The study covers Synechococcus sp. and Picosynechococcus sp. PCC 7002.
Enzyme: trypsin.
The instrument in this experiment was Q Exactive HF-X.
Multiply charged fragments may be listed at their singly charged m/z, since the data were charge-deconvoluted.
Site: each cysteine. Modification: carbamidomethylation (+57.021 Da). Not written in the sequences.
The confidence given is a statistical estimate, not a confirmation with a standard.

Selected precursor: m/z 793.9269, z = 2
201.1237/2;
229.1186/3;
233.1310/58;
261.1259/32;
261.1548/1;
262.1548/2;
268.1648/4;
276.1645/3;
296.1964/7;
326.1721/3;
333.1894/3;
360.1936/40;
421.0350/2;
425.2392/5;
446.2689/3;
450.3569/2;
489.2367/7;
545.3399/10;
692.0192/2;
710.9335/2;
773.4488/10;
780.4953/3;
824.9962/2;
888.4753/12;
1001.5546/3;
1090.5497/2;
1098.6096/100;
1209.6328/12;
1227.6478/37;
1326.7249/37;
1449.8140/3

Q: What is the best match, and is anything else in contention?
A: {"M[Oxidation]IVEPIDLDVIASR": "99%"}

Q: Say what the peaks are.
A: VE-CO internal 201.12, VE internal 229.12, a2 233.13, b2 261.13, y2 262.15, b3-CH4SO 296.20, VEP internal 326.17, y3 333.19, b3 360.19, b4-CH4SO 425.24, y4 446.27, b4 489.24, y5 545.34, y7 773.45, y8 888.48, y9 1001.55, y10 1098.61, y11-H2O 1209.63, y11 1227.65, y12 1326.72

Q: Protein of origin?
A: N-acetyl-gamma-glutamyl-phosphate reductase (argC, B1XIA1, Picosynechococcus sp.), residues 60 to 73.

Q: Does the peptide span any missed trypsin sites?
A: No site was missed.